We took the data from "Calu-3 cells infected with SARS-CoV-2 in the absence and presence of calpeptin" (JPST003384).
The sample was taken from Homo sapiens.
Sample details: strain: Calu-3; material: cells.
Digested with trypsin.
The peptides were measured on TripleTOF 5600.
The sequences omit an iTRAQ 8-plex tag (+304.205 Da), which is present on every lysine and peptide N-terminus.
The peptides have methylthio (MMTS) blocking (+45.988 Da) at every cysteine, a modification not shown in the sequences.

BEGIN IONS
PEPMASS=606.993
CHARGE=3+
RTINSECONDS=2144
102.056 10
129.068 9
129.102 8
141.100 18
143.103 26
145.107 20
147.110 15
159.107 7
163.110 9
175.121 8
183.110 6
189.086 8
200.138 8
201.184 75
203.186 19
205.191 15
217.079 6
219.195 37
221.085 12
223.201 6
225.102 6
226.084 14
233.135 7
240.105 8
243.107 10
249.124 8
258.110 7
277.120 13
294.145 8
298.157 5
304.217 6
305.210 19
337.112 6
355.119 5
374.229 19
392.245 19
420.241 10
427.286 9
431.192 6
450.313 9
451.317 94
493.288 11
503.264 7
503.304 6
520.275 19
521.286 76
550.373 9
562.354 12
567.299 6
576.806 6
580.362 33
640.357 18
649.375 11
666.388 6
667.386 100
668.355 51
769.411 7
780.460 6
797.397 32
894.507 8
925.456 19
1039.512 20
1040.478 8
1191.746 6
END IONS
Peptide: SEFEQNLSEK (prob. 99%)
Calculated mass: 1817.9621 Da | Matched intensity: 53% | Cleavages seen: 9 of 9 | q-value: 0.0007 | Source protein: MICOS complex subunit MIC60 (IMMT, Q16891) | Position in protein: 507-516 | Organism: Homo sapiens | Residues whose order the peaks leave open: none
Fragment matches: 102.056: imm E | 243.107: int(QN) | 249.124: int(EF-CO) | 258.110: int(EQ) | 277.120: int(EF) | 305.210: intact tag | 392.245: b1 | 451.317: y1 | 493.288: a2 | 521.286: b2 | 562.354: y2-H2O | 580.362: y2 | 640.357: a3 | 649.375: y3-H2O | 667.386: y3 | 668.355: b3 | 797.397: b4 | 894.507: y5 | 925.456: b5 | 1039.512: b6